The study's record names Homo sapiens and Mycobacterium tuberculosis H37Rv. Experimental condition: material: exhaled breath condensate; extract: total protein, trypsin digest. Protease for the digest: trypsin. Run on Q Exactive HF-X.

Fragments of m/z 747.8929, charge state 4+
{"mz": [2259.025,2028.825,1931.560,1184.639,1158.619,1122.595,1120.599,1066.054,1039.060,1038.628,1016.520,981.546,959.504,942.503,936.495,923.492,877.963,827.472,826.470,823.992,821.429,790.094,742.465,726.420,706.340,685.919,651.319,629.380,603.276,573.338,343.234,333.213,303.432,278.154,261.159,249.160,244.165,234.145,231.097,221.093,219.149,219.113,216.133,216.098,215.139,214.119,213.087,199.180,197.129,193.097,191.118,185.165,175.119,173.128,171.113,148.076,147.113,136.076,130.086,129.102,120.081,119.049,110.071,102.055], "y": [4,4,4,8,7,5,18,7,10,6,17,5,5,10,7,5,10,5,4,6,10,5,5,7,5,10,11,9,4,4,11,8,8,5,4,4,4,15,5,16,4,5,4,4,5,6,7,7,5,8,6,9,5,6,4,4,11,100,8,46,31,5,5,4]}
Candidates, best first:
  YGGTEIKYN[Deamidated]GEEYLILSARDVLAVVSK	98%
Mods: deamidation on N9
Theoretical neutral mass: 2987.5492 Da
Precursor mass error: -2.2 ppm
Share of listed intensity explained: 56%
Bond coverage: 13 of 26
Protein: Co-chaperonin GroES (groES, P9WPE5)
Taxon: Mycobacterium tuberculosis
Observed mass: 2987.542 Da
Marked peaks: 147.11 -> y1, 234.15 -> y2, 333.21 -> y3, 629.38 -> y12 2+, 685.92 -> y13 2+, 742.47 -> y14 2+, 823.99 -> y15 2+, 981.55 -> y18 2+, 1039.06 -> y19 2+, 1120.60 -> y20 2+, 1184.64 -> y21 2+, 790.09 -> y21 3+, 923.49 -> y25 3+, 942.50 -> y26 3+, 221.09 -> b2, 129.10 -> y1-H2O, 130.09 -> y1-NH3, 216.13 -> y2-H2O, 603.28 -> b6-H2O, 193.10 -> a2, 171.11 -> internal AV, 213.09 -> internal TE-H2O, 216.10 -> internal GGT, 231.10 -> internal TE, 102.06 -> immonium E, 136.08 -> immonium Y